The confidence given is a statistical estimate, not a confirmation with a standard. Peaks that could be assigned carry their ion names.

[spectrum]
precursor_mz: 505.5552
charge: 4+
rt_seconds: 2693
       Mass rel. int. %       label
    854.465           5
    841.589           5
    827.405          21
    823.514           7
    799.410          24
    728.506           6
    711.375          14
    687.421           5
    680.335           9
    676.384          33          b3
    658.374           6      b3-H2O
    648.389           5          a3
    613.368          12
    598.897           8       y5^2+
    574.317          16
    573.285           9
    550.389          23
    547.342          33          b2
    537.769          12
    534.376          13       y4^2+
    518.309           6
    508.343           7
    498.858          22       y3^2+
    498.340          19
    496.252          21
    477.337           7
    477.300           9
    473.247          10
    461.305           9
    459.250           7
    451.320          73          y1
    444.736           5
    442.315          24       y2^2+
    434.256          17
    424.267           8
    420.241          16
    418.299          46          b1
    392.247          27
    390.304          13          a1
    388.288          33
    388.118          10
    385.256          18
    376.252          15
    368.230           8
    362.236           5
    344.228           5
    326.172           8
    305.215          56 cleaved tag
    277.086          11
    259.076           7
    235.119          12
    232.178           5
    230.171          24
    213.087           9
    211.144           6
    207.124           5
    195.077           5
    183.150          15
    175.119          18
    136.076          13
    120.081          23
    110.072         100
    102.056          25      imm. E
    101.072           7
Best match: [TMTpro]-IEEM[Oxidation]EAIK[TMTpro]K[TMTpro] 0.99
PTMs: a TMTpro tag on the N-terminus, oxidation on M4, a TMTpro tag on K8 and a TMTpro tag on K9
Matched intensity: 34%
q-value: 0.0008
Neutral mass: 2018.192 Da
Residues whose order the peaks leave open: none
Likely co-fragmented peptide: [TMTpro]-GPDHPHEAQK[TMTpro]PLDLPIR (5+), giving y1 at 175.119 | y3 at 385.256 | y4 at 498.340 | b3 at 574.317 | y5 at 613.368 | b4 at 711.375

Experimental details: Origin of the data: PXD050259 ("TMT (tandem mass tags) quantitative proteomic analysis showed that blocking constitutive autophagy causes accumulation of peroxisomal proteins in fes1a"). The sample derives from Arabidopsis thaliana. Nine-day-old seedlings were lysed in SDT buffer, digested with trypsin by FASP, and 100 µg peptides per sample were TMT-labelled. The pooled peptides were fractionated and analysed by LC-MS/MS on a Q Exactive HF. The sample: material: seedlings; medium: MS solid medium. The protease used was trypsin. Mass spectrometer Q Exactive HF, fragmentation HCD.